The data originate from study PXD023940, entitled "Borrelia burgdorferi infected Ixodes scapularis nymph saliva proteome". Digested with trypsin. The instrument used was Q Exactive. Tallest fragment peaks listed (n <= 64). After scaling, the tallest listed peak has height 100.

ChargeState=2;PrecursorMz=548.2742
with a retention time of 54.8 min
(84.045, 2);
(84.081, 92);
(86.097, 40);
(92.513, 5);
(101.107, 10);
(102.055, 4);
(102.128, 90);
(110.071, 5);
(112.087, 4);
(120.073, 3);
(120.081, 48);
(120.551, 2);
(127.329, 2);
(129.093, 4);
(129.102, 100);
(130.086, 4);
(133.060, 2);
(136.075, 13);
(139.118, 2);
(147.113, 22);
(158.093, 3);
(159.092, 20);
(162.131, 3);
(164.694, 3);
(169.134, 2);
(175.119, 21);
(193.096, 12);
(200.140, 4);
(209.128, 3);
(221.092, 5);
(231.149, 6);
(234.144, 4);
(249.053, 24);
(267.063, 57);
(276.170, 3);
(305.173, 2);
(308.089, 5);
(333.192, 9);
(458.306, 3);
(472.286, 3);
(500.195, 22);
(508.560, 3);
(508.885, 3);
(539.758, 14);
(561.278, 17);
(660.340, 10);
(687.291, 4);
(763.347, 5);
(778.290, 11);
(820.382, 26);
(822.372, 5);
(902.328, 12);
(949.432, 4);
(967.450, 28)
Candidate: KFC[Carbamidomethyl]VGGNWK
Confidence: 0.99
Alternative assignments: none close
Calculated mass: 1094.5331 Da | Intensity explained: 50%
Peak annotations: 84.081 (K-17 immonium); 101.107 (a1); 120.081 (F immonium); 129.102 (y1-18); 130.086 (y1-17); 147.113 (y1); 159.092 (W immonium); 276.170 (b2); 333.192 (y2); 539.758 (parent-17^2); 561.278 (y5); 660.340 (y6); 820.382 (y7); 949.432 (b8); 967.450 (y8)